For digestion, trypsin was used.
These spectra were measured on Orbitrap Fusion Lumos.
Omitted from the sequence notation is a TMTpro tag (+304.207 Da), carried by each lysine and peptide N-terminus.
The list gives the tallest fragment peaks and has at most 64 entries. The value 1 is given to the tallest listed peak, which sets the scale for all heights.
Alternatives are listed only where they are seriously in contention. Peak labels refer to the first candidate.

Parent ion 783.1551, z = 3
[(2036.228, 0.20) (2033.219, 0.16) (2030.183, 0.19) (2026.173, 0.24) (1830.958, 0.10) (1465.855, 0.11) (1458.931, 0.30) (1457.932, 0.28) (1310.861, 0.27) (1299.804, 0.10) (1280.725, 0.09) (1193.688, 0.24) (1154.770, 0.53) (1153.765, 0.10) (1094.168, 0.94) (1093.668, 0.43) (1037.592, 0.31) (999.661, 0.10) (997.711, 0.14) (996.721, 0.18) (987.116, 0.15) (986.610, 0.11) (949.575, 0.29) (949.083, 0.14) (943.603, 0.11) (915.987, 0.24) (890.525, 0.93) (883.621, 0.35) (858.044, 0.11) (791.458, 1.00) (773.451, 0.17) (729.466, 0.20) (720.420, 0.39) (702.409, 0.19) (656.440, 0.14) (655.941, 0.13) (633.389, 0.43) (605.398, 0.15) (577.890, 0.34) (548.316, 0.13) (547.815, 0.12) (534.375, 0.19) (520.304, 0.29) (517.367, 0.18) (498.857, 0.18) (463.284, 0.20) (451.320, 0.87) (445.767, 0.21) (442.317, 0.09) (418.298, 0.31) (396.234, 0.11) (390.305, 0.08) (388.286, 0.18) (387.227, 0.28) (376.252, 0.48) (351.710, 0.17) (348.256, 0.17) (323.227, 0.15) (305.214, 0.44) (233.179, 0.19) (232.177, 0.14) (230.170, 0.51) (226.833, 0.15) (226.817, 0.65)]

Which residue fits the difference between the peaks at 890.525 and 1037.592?
The residue matching the gap of 147.067 is phenylalanine (F), residue mass 147.068.

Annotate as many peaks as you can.
305.214 -> cleaved tag, 348.256 -> a1, 376.252 -> b1, 442.317 -> y2^2, 451.320 -> y1, 463.284 -> b2, 498.857 -> y3^2, 520.304 -> b3, 534.375 -> y4^2, 577.890 -> y5^2, 605.398 -> a4, 633.389 -> b4, 655.941 -> y7^2, 656.440 -> y7^2 M+1, 702.409 -> b5-H2O, 720.420 -> b5, 729.466 -> y8^2, 773.451 -> b6-H2O, 791.458 -> b6, 858.044 -> y11^2, 883.621 -> y2, 890.525 -> b7, 949.083 -> b14^2, 986.610 -> y14^2, 987.116 -> y14^2 M+1, 1037.592 -> b8, 1154.770 -> y5, 1193.688 -> b10, 1280.725 -> b11, 1310.861 -> y7, 1457.932 -> y8, 1458.931 -> y8 M+1

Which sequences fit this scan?
ASGLSAVFGVSALKK - 99%